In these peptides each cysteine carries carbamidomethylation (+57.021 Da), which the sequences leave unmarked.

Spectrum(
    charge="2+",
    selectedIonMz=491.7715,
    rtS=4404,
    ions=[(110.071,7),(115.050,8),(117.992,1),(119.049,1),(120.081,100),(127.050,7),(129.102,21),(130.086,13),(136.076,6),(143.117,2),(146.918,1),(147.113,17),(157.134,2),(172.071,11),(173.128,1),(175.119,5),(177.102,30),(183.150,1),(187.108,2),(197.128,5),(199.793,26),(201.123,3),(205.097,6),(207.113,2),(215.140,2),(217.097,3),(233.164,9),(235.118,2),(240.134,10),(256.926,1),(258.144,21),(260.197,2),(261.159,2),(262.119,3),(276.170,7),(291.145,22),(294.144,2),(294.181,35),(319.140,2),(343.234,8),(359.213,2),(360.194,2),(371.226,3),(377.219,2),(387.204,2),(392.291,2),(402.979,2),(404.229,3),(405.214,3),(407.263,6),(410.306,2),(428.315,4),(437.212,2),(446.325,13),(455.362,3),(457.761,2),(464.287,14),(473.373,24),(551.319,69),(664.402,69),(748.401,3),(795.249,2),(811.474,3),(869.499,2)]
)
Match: GGGFLSGLFK (0.99)
PTMs: none; Calculated monoisotopic mass: 981.5284 Da; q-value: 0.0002; Protein match: Microtubule-associated protein futsch isoform X1 (LOC409051, A0A7M7L2Y3); Protein's organism: Apis mellifera; Observed mass: 981.528 Da; Order not shown by the fragments: none
Interpreted peaks:
* 147.113 = y1
* 294.181 = y2
* 407.263 = y3
* 464.287 = y4
* 551.319 = y5
* 664.402 = y6
* 811.474 = y7
* 115.050 = b2
* 172.071 = b3
* 319.140 = b4
* 129.102 = y1-H2O
* 130.086 = y1-NH3
* 276.170 = y2-H2O
* 291.145 = a4
* 173.128 = int LS-CO
* 177.102 = int GF-CO
* 201.123 = int LS
* 205.097 = int GF
* 233.164 = int FL-CO
* 240.134 = int LSG-H2O
* 258.144 = int LSG
* 261.159 = int FL
* 262.119 = int GGF
* 371.226 = int LSGL
* 405.214 = int GFLS
* 120.081 = F immonium

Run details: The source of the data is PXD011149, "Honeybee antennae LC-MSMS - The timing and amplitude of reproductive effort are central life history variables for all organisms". The sample derives from Apis mellifera. The proteins underwent trypsin digestion. MS/MS acquired on Q Exactive.